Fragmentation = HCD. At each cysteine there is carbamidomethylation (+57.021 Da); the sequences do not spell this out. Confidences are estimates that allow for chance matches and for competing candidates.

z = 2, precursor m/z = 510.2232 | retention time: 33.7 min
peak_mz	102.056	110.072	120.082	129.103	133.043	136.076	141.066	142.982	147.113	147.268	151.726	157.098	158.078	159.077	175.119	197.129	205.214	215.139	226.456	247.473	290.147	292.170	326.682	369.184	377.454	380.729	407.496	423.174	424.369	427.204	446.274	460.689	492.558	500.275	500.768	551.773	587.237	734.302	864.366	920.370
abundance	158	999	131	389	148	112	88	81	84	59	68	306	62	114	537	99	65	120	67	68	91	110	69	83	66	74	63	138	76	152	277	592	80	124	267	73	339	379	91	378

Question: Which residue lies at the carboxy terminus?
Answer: The residue is arginine (R).

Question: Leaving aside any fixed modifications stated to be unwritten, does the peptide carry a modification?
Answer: Yes. Modification entry: deamidation on N7.

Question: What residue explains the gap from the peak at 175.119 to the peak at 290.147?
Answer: The gap is 115.028, which matches asparagine (N) with deamidation, residue mass 115.027.

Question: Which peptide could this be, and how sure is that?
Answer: VGEFCHN(deam)R - confident

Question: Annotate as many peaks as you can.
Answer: 110.072: imm. H | 460.689: y7++ | 175.119: y1 | 129.103: a2 | 734.302: y5 | 920.370: y7 | 587.237: y4 | 157.098: b2 | 102.056: imm. E | 427.204: y3 | 133.043: imm. C(cam) | 120.082: imm. F | 290.147: y2

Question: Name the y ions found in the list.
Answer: y1, y2, y3, y4, y5 and y7.